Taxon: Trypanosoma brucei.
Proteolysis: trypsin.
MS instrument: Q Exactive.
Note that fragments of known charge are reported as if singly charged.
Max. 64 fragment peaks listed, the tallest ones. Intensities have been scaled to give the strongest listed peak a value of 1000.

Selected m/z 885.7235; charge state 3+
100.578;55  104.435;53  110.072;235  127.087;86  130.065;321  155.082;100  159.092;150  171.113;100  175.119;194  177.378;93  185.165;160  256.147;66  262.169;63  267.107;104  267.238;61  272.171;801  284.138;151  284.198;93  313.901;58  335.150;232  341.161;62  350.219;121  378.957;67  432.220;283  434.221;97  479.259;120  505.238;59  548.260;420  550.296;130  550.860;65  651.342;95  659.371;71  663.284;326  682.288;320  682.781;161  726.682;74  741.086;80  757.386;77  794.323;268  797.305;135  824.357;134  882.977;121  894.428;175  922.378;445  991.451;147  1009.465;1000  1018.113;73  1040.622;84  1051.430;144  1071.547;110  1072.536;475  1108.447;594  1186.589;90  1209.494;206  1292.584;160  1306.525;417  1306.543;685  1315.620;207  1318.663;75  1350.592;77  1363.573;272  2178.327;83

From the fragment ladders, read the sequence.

The 3+ precursor at m/z 885.7235 corresponds to a neutral mass of 2654.149 Da.

From the C-terminus, the y series, with water plus one proton (19.018) as its origin:
y1 175.119: +156.101 = R
y2 335.150: +160.031 = C(+57.02)
y3 434.221: +99.071 = V
y4 548.260: +114.039 = N
y5 663.284: +115.024 = D
y6 794.323: +131.039 = M
y7 922.378: +128.055 = Q
y8 1051.430: +129.052 = E
y9 1108.447: +57.017 = G
y10 1209.494: +101.047 = T
y11 1306.543: +97.049 = P
y12 1363.573: +57.030 = G
Step from the final y ion to the whole peptide (MH+): 1291.58 = a gap (residues unknown)

From the N-terminus, the b series, with one proton (1.007) as its origin:
b(n) 350.219: +349.212 = a gap (residues unknown)
b(n) 479.259: +129.040 = E
b(n) 550.296: +71.037 = A
b(n) 651.342: +101.046 = T
b(n) 894.428: +243.086 = perhaps D + Q, or E + N, or G + W (order unknown)
b(n) 1009.465: +115.037 = D
b(n) 1292.584: +283.119 = perhaps P + W (order unknown)

From these steps alone: <gap 349.212>EAT<gap 243.086>D<gap 283.119>GPTGEQMDNVC[+57.0215]R.

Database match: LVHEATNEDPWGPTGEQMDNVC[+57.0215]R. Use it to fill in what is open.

The gap of 349.212 is LVH, calculated 349.211.
The gap of 243.086 is NE, calculated 243.086.
The gap of 283.119 is PW, calculated 283.132.
Peptide mass: 2654.149 Da (calculated).

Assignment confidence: 0.99
Fragment assignments: 110.07 -> immonium H, 127.09 -> GP-CO internal, 155.08 -> GP internal, 159.09 -> immonium W, 175.12 -> y1+, 185.17 -> a2+, 267.11 -> HE internal, 284.14 -> PW internal, 335.15 -> y2+, 341.16 -> PWG internal, 350.22 -> b3+, 434.22 -> y3+, 479.26 -> b4+, 505.24 -> b9++, 548.26 -> y4+, 550.30 -> b5+, 651.34 -> b6+, 663.28 -> y5+, 682.29 -> y12++, 794.32 -> y6+, 894.43 -> b8+, 922.38 -> y7+, 991.45 -> b9-H2O+, 1009.47 -> b9+, 1051.43 -> y8+, 1108.45 -> y9+, 1209.49 -> y10+, 1292.58 -> b11+, 1306.54 -> y11+, 1363.57 -> y12+